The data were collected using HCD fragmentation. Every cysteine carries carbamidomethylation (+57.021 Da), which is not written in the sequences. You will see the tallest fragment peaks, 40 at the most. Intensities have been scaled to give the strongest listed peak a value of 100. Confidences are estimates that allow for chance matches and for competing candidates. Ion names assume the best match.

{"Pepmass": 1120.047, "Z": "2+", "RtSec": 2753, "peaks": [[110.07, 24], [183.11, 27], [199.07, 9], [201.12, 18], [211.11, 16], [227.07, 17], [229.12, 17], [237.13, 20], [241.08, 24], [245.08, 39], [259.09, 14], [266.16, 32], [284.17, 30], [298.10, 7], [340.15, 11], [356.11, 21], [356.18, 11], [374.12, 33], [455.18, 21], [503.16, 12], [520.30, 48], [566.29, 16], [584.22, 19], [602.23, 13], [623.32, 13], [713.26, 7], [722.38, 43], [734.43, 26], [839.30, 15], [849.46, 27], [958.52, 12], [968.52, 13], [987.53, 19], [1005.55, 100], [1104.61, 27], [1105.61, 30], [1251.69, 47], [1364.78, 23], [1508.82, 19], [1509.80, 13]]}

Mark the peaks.
110.07 Imm-H, 201.12 a2, 211.11 b2-H2O, 227.07 internal ED-H2O, 229.12 b2, 237.13 internal HV, 241.08 internal EE-H2O, 245.08 internal ED, 259.09 internal EE, 266.16 y2-H2O, 284.17 y2, 340.15 b3-H2O, 356.11 internal EDE-H2O, 374.12 internal EDE, 455.18 b4-H2O, 503.16 internal EDEE, 520.30 y4, 584.22 b5-H2O, 602.23 b5, 713.26 b6-H2O, 734.43 y6, 849.46 y7, 987.53 y9-H2O, 1005.55 y9, 1104.61 y10, 1251.69 y11, 1508.82 y14

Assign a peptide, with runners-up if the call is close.
EVEDEEGSLFVGVDTIHVHK, 0.99

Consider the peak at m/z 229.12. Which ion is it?
That's b2 at m/z 229.12, in other words the first 2 residues (EV), charge 1+.

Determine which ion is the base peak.
The peak at m/z 1005.55 belongs to y9, i.e. the last 9 residues (GVDTIHVHK), charge 1+.

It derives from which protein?
Chymotrypsin-C (CTRC, Q99895), residues 92 to 111.